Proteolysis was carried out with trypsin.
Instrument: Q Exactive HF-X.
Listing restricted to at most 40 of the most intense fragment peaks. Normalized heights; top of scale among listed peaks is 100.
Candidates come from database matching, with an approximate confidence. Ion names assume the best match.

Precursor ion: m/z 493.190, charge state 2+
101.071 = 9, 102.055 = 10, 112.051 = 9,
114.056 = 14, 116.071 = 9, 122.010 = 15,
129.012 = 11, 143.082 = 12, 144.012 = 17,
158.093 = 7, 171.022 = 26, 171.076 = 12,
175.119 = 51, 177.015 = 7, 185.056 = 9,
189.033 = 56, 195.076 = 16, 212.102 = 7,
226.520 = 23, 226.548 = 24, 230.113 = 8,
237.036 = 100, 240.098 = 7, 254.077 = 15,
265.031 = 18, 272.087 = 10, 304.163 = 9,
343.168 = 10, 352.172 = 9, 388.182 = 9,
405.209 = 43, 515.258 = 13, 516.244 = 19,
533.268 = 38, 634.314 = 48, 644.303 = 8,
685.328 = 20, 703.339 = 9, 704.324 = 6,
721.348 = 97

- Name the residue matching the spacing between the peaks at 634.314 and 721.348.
  That is a gap of 87.034, so it matches serine (S) (residue mass 87.032).

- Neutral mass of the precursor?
  That works out to 984.365 Da: (m/z − 1.00728) × 2.

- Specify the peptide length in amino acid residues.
  The peptide has 8 residues.

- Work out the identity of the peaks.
  175.119: y1, 304.163: y2, 405.209: y3, 533.268: y4, 634.314: y5, 721.348: y6, 265.031: b2, 158.093: y1-NH3, 388.182: y3-NH3, 515.258: y4-H2O, 516.244: y4-NH3, 703.339: y6-H2O, 704.324: y6-NH3, 352.172: y6-H2O++, 237.036: a2, 212.102: int(TQ-H2O), 230.113: int(TQ), 101.071: immonium Q, 102.055: immonium E

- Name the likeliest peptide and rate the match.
  DC(mmts)STQTER (prob. 0.99)

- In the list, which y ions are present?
  y1, y2, y3, y4, y5 and y6.